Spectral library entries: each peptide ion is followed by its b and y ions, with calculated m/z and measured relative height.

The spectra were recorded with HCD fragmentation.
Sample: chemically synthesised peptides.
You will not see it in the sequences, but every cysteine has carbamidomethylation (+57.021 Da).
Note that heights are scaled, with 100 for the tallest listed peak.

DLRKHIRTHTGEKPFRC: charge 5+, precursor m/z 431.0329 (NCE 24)
[179.048, 19] <y1>
[229.118, 5] <b2>
[257.161, 4] <b4++>
[290.139, 100] <y4++>
[325.690, 9] <b5++>
[332.164, 22] <y8+++>
[335.150, 9] <y2>
[354.187, 6] <y5++>
[382.232, 5] <b6++>
[385.219, 12] <b3>
[386.560, 27] <b9+++>
[420.242, 12] <b10+++>
[439.250, 7] <b11+++>
[447.219, 38] <y7++>
[463.567, 12] <y11+++>
[482.218, 24] <y3>
[482.264, 16] <b12+++>
[497.742, 41] <y8++>
[501.261, 65] <y12+++>
[513.314, 34] <b4>
[524.962, 47] <b13+++>
[546.948, 30] <y13+++>
[579.336, 15] <b9++>
[722.892, 22] <b12++>

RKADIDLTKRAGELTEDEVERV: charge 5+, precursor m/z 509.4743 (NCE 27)
[118.086, 5] <y1>
[251.653, 11] <y4++>
[274.187, 10] <y2>
[350.193, 6] <b6++>
[403.230, 76] <y3>
[406.735, 6] <b7++>
[471.267, 5] <b4>
[485.607, 13] <b13+++>
[502.298, 55] <y4>
[523.302, 20] <b14+++>
[556.985, 26] <b15+++>
[599.999, 20] <b16+++>
[631.341, 17] <y5>
[638.341, 100] <b17+++>
[681.355, 29] <b18+++>
[699.378, 8] <b6>
[727.907, 7] <b13++>
[746.368, 17] <y6>
[784.449, 7] <b14++>
[834.973, 5] <b15++>
[875.411, 4] <y7>
[957.008, 6] <b17++>

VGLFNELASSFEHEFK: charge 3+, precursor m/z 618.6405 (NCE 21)
[157.097, 12] <b2>
[270.181, 17] <b3>
[417.250, 4] <b4>
[423.224, 3] <y3>
[505.733, 4] <y8++>
[541.251, 5] <y9++>
[560.283, 3] <y4>
[597.793, 9] <y10++>
[662.314, 7] <y11++>
[689.325, 3] <y5>
[719.336, 38] <y12++>
[792.870, 79] <y13++>
[836.394, 3] <y6>
[849.412, 32] <y14++>
[877.923, 100] <y15++>
[923.426, 3] <y7>
[1010.458, 4] <y8>
[1081.495, 3] <y9>

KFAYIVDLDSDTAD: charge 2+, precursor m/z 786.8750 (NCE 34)
[134.045, 53] <y1>
[205.082, 99] <y2>
[276.171, 17] <b2>
[306.130, 19] <y3>
[347.208, 30] <b3>
[419.229, 7] <b7++>
[421.157, 5] <y4>
[475.771, 3] <b8++>
[508.189, 4] <y5>
[510.271, 58] <b4>
[533.284, 4] <b9++>
[576.800, 6] <b10++>
[623.355, 100] <b5>
[684.838, 13] <b12++>
[720.356, 4] <b13++>
[722.424, 87] <b6>
[837.451, 67] <b7>
[950.535, 33] <b8>
[1065.562, 46] <b9>
[1152.594, 11] <b10>
[1267.620, 24] <b11>
[1368.668, 3] <b12>

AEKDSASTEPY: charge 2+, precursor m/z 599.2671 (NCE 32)
[182.081, 5] <y1>
[201.087, 2] <b2>
[279.134, 100] <y2>
[329.182, 1] <b3>
[408.177, 1] <y3>
[444.209, 5] <b4>
[531.241, 3] <b5>
[602.278, 5] <b6>
[689.310, 3] <b7>
[754.325, 1] <y7>
[790.358, 2] <b8>
[919.400, 11] <b9>
[997.447, 1] <y9>

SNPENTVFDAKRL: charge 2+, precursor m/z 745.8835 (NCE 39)
[132.102, 1] <y1>
[202.082, 44] <b2>
[288.203, 17] <y2>
[299.135, 6] <b3>
[375.219, 2] <y6++>
[416.298, 9] <y3>
[424.753, 2] <y7++>
[428.178, 2] <b4>
[475.277, 1] <y8++>
[487.335, 100] <y4>
[532.298, 2] <y9++>
[596.820, 1] <y10++>
[602.362, 26] <y5>
[645.346, 3] <y11++>
[749.430, 74] <y6>
[848.499, 37] <y7>
[949.547, 31] <y8>
[1063.589, 51] <y9>
[1192.632, 24] <y10>
[1289.685, 20] <y11>